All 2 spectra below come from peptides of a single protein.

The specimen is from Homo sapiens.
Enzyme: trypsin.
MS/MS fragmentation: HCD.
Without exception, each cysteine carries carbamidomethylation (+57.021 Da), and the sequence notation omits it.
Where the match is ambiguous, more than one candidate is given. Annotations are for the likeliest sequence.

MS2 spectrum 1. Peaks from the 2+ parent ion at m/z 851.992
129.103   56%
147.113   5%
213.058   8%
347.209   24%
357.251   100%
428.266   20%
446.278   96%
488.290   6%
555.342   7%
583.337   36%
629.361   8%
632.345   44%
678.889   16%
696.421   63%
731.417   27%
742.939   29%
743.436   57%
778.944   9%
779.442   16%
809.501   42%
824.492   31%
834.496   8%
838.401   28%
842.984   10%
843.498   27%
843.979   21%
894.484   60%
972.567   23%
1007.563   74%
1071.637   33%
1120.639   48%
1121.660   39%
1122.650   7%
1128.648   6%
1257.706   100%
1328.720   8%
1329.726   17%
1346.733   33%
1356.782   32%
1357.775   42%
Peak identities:
129.103 → y1-H2O
147.113 → y1
347.209 → b3
357.251 → y3
428.266 → b4-H2O
446.278 → b4
488.290 → y4
555.342 → a5
583.337 → b5
629.361 → y11^2
632.345 → y6
678.889 → y12^2
696.421 → b6
731.417 → y7
742.939 → y13^2
778.944 → b14^2
779.442 → b14^2 iso1
809.501 → b7
842.984 → parent-H2O^2
894.484 → y8
972.567 → b8
1007.563 → y9
1071.637 → b9
1120.639 → y10
1128.648 → b10
1257.706 → y11
1328.720 → b12-H2O
1346.733 → b12
1356.782 → y12
1357.775 → y12 iso1
Candidates:
#1 FAKVHILYVGSMPLK: high

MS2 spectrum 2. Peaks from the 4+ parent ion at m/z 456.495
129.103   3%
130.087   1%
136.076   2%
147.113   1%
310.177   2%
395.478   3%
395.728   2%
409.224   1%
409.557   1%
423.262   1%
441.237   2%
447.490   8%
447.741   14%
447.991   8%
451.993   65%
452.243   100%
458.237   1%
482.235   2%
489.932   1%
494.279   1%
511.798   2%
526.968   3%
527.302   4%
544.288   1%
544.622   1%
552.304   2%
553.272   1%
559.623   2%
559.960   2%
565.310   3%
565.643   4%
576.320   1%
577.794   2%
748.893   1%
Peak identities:
129.103 → y1-H2O
130.087 → y1-NH3
136.076 → immonium Y
147.113 → y1
310.177 → y2
395.478 → y13^4
395.728 → y13^4 iso1
423.262 → y3
451.993 → parent-H2O^4
452.243 → parent-NH3^4
458.237 → internal RATE
482.235 → b4-H2O
511.798 → y8^2
526.968 → y13^3
527.302 → y13^3 iso1
552.304 → y4
553.272 → b5-H2O
559.623 → b14^3
559.960 → b14^3 iso1
565.310 → y14^3
565.643 → y14^3 iso1
576.320 → y9^2
577.794 → b10-H2O^2
Candidates:
#1 EDVRATEKDKVEIYK: high

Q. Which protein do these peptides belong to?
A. Exosome complex component CSL4 (EXOSC1, Q9Y3B2).

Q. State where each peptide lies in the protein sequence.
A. FAKVHILYVGSMPLK (82-96), EDVRATEKDKVEIYK (106-120).

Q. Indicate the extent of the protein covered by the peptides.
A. They cover 30 of 195 residues (15%).